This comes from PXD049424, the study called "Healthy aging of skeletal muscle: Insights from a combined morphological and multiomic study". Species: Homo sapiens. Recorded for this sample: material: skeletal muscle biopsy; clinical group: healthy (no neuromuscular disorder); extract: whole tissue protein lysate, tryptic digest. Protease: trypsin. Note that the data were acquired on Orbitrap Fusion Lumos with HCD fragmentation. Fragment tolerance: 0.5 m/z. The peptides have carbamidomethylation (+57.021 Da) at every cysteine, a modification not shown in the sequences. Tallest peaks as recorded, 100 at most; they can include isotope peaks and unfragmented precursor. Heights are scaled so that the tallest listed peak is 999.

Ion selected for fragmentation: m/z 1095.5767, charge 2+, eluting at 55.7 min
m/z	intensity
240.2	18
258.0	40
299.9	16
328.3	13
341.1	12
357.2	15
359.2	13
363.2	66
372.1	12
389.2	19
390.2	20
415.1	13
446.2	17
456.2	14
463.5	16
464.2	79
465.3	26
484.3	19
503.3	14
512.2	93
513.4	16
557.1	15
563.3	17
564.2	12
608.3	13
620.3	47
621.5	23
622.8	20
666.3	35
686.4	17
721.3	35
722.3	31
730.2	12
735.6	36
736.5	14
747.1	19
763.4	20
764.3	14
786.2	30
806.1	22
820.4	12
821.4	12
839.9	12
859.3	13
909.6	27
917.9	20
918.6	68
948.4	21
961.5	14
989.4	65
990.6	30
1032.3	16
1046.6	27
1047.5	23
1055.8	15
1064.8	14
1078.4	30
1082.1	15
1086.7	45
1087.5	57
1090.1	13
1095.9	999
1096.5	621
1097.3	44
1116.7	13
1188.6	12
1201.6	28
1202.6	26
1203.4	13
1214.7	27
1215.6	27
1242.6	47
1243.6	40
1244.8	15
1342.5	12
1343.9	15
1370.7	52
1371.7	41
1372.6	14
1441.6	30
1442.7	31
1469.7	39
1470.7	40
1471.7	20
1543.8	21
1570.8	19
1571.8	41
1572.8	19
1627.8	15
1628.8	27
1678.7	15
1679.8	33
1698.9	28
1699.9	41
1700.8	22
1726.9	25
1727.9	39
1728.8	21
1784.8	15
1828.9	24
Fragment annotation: 328.3 -> a3 | 363.2 -> y3 | 446.2 -> y4-18 | 464.2 -> y4 | 465.3 -> y4 isotope | 484.3 -> a4 | 512.2 -> b4 | 513.4 -> b4 isotope | 563.3 -> y5 | 620.3 -> y6 | 621.5 -> y6 isotope | 666.3 -> b6 | 721.3 -> y7 | 735.6 -> b14^2 | 763.4 -> b7 | 820.4 -> y8 | 839.9 -> y17^2 | 917.9 -> y18^2 | 948.4 -> y9 | 961.5 -> a9 | 989.4 -> b9 | 1032.3 -> y20^2 | 1046.6 -> b10 | 1047.5 -> y10 | 1086.7 -> parent-18^2 | 1087.5 -> parent-17^2 | 1201.6 -> y12 | 1202.6 -> y12 isotope | 1242.6 -> b12 | 1243.6 -> b12 isotope | 1370.7 -> b13 | 1371.7 -> b13 isotope | 1469.7 -> b14 | 1470.7 -> b14 isotope | 1570.8 -> b15 | 1627.8 -> b16 | 1678.7 -> y17 | 1726.9 -> b17
Sequences that fit: {"[Formyl]-VLDRPGPPEGPVQVTGVTSEK": "toss-up"}